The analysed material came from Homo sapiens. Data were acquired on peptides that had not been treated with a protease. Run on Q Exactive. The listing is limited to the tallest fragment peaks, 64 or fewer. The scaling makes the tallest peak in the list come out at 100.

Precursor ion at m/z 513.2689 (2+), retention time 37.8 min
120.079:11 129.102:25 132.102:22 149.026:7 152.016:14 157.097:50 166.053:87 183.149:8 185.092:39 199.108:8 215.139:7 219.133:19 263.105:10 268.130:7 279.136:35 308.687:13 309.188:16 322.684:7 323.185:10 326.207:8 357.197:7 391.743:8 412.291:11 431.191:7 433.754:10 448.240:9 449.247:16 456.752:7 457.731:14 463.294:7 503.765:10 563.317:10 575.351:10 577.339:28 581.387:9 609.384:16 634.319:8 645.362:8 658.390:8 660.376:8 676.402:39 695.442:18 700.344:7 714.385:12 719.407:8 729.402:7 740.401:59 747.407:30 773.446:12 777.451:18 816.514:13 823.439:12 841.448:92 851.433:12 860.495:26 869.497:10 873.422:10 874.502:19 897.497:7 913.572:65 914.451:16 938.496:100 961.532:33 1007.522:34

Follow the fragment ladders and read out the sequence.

The precursor's neutral mass is 1024.523 Da, given m/z 513.2689 and charge 2+.

y ladder, starting at 19.018 for water plus a proton, read from the C-terminus:
y1 166.053: +147.035 = M(+15.99)
y2 279.136: +113.083 = L/I
y4 449.247: +170.111 = perhaps A + V, or G + L/I (order unknown)
y5 577.339: +128.092 = K
y6 740.401: +163.062 = Y
y7 841.448: +101.047 = T
y8 938.496: +97.048 = P
Last y ion to MH+: 87.03 = S

Starting from a proton (1.007), the b series reads from the N-terminus:
b2 185.092: +184.085 = perhaps P + S (order unknown)
b? 634.319: +449.227 = an unread stretch
b? 747.407: +113.088 = L/I
b? 860.495: +113.088 = L/I
Taking water and the last b ion from MH+ leaves 147.02 = M(+15.99)

Between the cleavages of b 634.319 and y 449.247, by the precursor mass: 57.03 = G

Spectrum assigned to SPTYKGLLM[Oxidation] (calc. 1024.526 Da). The masses do not tell L from I, so that choice is not read from the ladders.

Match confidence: 99%
Peak identities:
166.053: y1
279.136: y2
449.247: y4
577.339: y5
740.401: y6
841.448: y7
938.496: y8
185.092: b2
634.319: b6
747.407: b7
860.495: b8
215.139: y2-CH4SO
676.402: y6-CH4SO
777.451: y7-CH4SO
823.439: y7-H2O
874.502: y8-CH4SO
268.130: b3-H2O
431.191: b4-H2O
729.402: b7-H2O
157.097: a2
719.407: a7
199.108: internal-PT
412.291: internal-KGLL
660.376: internal-PTYKGL